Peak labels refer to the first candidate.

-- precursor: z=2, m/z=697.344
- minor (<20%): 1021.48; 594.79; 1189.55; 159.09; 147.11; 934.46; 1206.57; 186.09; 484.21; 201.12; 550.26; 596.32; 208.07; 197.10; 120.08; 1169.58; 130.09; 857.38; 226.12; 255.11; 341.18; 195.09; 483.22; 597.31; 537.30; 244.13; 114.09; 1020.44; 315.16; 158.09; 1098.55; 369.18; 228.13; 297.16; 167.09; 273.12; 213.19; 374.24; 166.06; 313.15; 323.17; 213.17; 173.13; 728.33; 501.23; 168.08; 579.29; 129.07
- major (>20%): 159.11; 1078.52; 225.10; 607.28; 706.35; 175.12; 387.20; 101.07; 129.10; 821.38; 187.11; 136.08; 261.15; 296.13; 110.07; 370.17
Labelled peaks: 110.07 H immonium | 129.10 y1-H2O | 130.09 y1-NH3 | 136.08 Y immonium | 147.11 y1 | 197.10 a2 | 225.10 b2 | 244.13 y2-NH3 | 261.15 y2 | 296.13 b3 | 374.24 y3 | 484.21 b5 | 537.30 y4 | 579.29 b6-H2O | 728.33 b7 | 857.38 b8 | 1020.44 b9 | 1098.55 y9 | 1169.58 y10
Proposed peptides:
1. SHATSLMEYINK: 99%
Modified residues: none | Formula: C60H96N16O20S | Theoretical neutral mass: 1392.6708 Da | Share of listed intensity explained: 27% | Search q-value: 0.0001 | Organism: Dreissena polymorpha | Precursor neutral mass: 1392.673 Da | Order not fixed by the main ion series: S1-H2, T4-S5, L6-M7
Apparently also in the isolation window: SVQGSLDVGYPDR (2+, m/z 696.84): 175.12 y1 | 187.11 b2 | 315.16 b3 | 387.20 y3 | 550.26 y4 | 607.28 y5 | 706.35 y6 | 821.38 y7 | 934.46 y8 | 1021.48 y9 | 1078.52 y10 | 1206.57 y11

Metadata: This sample is of Dreissena polymorpha origin. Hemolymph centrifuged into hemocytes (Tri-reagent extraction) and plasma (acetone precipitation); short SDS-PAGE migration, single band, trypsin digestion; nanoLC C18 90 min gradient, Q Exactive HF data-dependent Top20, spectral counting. Protease for the digest: trypsin. Measurements were performed with Q Exactive HF as the instrument.